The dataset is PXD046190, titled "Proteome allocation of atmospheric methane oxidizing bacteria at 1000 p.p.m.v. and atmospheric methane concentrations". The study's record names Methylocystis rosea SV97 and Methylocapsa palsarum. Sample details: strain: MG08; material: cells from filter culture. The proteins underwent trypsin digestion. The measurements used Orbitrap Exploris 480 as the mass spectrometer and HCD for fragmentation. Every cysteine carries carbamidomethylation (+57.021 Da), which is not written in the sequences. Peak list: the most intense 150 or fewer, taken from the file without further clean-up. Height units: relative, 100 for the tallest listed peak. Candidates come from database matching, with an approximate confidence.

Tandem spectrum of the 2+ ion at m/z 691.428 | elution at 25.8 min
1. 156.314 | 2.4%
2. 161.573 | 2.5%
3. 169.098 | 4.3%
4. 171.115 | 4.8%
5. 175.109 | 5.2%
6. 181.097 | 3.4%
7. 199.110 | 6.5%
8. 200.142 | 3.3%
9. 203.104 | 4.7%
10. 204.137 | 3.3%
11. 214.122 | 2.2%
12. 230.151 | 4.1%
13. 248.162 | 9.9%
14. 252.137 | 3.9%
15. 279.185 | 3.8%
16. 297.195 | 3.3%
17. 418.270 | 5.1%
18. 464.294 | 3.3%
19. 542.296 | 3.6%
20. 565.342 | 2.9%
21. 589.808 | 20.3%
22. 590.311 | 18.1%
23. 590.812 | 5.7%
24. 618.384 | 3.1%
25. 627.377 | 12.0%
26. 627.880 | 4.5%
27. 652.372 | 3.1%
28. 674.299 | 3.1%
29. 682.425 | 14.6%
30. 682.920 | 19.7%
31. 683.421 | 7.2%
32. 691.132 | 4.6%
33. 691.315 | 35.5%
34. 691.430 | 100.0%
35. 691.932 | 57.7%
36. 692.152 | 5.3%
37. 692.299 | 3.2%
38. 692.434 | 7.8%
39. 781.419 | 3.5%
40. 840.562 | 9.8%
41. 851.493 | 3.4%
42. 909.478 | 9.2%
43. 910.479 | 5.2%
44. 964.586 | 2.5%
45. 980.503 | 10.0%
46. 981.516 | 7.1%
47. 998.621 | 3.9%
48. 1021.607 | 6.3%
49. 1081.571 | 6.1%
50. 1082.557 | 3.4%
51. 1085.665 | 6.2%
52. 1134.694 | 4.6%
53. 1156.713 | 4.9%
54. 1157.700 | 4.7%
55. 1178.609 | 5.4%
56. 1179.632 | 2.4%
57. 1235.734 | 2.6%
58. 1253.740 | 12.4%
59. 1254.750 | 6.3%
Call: KPASGTPVLLGITK
Confidence: 99%
Chemical formula: C63H112N16O18 | Calculated monoisotopic mass: 1380.8341 Da | Explained intensity: 64% | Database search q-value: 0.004 | Species: Methylocapsa palsarum | Precursor neutral mass: 1380.841 Da | Specificity: one end was not made by the enzyme
Fragment matches:
248.162 → y2 +TK
418.270 → y4 +GI
840.562 → y8
998.621 → y10 +GT
1085.665 → y11 +S
1156.713 → y12 +A
1253.740 → y13 +P
627.377 → y13++
297.195 → b3 +KPA
542.296 → b6 +SGT
851.493 → b9 +PVL
964.586 → b10 +L
1021.607 → b11 +G
1134.694 → b12 +I
1235.734 → b13 +T
618.384 → b13++
230.151 → y2-H2O
279.185 → b3-H2O
682.425 → precursor-H2O++
682.920 → precursor-NH3++
691.430 → precursor++
169.098 → internal PA
171.115 → internal LG
181.097 → internal TP-H2O
199.110 → internal TP
627.880 → y13++ iso1
683.421 → precursor-NH3++ iso1
691.932 → precursor++ iso1
692.434 → precursor++ iso2
1254.750 → y13 iso1